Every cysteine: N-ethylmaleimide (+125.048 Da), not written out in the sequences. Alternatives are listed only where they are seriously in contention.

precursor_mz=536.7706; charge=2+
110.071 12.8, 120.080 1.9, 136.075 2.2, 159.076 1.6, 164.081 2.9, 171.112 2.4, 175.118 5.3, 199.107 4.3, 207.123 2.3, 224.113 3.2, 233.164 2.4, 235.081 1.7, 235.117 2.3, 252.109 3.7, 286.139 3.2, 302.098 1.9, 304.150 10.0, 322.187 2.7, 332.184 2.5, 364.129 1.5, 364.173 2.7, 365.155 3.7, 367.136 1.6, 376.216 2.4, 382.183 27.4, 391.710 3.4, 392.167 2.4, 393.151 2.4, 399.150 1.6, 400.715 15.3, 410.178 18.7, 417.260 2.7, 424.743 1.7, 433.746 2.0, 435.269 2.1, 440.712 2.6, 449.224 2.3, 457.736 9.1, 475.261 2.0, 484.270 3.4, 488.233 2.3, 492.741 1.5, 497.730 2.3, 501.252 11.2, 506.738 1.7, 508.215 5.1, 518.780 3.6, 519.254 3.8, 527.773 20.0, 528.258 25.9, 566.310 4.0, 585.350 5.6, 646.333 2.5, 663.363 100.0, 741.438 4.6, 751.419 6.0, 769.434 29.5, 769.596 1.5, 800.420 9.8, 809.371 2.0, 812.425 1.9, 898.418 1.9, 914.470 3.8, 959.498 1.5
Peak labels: {"663.363": "y5", "382.183": "a4", "528.258": "precursor-NH3++", "527.773": "precursor-H2O++", "410.178": "b4", "400.715": "y6++", "110.071": "imm. H", "501.252": "y8++", "800.420": "y6", "457.736": "y7++", "175.118": "y1", "566.310": "y4", "914.470": "y7", "252.109": "int. NH", "224.113": "int. NH-CO", "322.187": "y2", "417.260": "y3-H2O", "440.712": "b8-H2O++", "646.333": "y5-NH3", "332.184": "y5++", "392.167": "b4-H2O", "393.151": "b4-NH3", "449.224": "y7-NH3++", "207.123": "int. HP-CO", "235.117": "int. HP", "435.269": "y3", "898.418": "b8", "120.080": "imm. F", "159.076": "b2", "492.741": "y8-NH3++"}
Best candidate: ASNHPMLFR
Confidence: confident
Modified residues: none
Chemical formula: C47H73N15O12S
Calculated monoisotopic mass: 1071.5284 Da
Error: -1.6 ppm
Intensity explained: 70%
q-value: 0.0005
Measured neutral mass: 1071.527 Da

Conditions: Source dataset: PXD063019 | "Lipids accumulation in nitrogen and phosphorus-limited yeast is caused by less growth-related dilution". The study's record names Yarrowia lipolytica and Rhodotorula toruloides. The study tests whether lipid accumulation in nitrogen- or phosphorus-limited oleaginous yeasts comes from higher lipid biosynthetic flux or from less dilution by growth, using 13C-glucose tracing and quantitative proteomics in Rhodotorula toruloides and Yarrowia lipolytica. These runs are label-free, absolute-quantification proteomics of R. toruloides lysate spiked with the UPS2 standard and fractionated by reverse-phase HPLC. Protein cleavage by trypsin. Fragment ions were generated by HCD.